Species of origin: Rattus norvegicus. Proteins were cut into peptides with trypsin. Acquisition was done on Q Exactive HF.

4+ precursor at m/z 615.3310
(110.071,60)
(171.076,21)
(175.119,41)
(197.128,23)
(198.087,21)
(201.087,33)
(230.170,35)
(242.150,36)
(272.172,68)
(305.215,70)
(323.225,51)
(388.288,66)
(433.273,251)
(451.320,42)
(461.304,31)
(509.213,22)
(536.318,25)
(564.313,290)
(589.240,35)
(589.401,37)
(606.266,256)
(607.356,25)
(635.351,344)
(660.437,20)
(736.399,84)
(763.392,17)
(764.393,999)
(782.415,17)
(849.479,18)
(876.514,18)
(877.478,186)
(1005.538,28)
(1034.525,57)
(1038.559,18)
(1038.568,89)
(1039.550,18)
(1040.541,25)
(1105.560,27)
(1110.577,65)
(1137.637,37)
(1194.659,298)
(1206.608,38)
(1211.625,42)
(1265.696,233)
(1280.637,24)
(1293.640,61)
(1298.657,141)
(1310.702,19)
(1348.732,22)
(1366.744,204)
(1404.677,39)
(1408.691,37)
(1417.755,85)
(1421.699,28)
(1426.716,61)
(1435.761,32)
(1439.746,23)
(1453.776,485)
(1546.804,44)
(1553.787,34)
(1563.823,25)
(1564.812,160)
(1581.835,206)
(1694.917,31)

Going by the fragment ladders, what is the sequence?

The precursor at m/z 615.3310 with charge 4+ has a neutral mass of 2457.295 Da.

y ions read from the C-terminal end; the starting point is water plus a proton (19.018):
y1 175.119: +156.101 = R
y ion 509.213: +334.094 = a gap (residues unknown)
y ion 606.266: +97.053 = P
y ion 1038.568: +432.302 = K(+304.21)
y ion 1137.637: +99.069 = V
y ion 1194.659: +57.022 = G
y ion 1265.696: +71.037 = A
y ion 1366.744: +101.048 = T
y ion 1453.776: +87.032 = S
y ion 1581.835: +128.059 = Q
y ion 1694.917: +113.082 = L/I
From: last y ion; to: whole peptide (MH+); difference: 763.39 = a gap (residues unknown)

b series, read from the N-terminus, starting from a proton (1.007):
b1 433.273: +432.266 = Q with the terminal +304.21
b2 564.313: +131.040 = M
b3 635.351: +71.038 = A
b4 764.393: +129.042 = E
b5 877.478: +113.085 = L/I
b6 1005.538: +128.060 = Q

What the steps support is [TMTpro]-QMAELQSTAGVK[TMTpro]P{334.094}R; they leave the rest open. Any L could be I.

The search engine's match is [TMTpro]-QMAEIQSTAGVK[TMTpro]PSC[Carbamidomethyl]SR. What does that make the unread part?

SC[Carbamidomethyl]S accounts for the 334.094 gap (calc. 334.095).
The peptide's calculated mass is 2457.297 Da.

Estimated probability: 0.99
Interpreted peaks: 175.119 -> y1 | 201.087 -> internal AE | 242.150 -> internal IQ | 305.215 -> whole tag | 433.273 -> b1 | 509.213 -> y4 | 536.318 -> a2 | 564.313 -> b2 | 589.240 -> y5-NH3 | 589.401 -> internal GVK[TMTpro] | 606.266 -> y5 | 607.356 -> a3 | 635.351 -> b3 | 660.437 -> internal AGVK[TMTpro] | 736.399 -> a4 | 764.393 -> b4 | 782.415 -> y12-H2O(2+) | 849.479 -> a5 | 877.478 -> b5 | 1005.538 -> b6 | 1038.568 -> y6 | 1137.637 -> y7 | 1194.659 -> y8 | 1265.696 -> y9 | 1348.732 -> y10-H2O | 1366.744 -> y10 | 1435.761 -> y11-H2O | 1453.776 -> y11 | 1563.823 -> y12-H2O | 1564.812 -> y12-NH3 | 1581.835 -> y12 | 1694.917 -> y13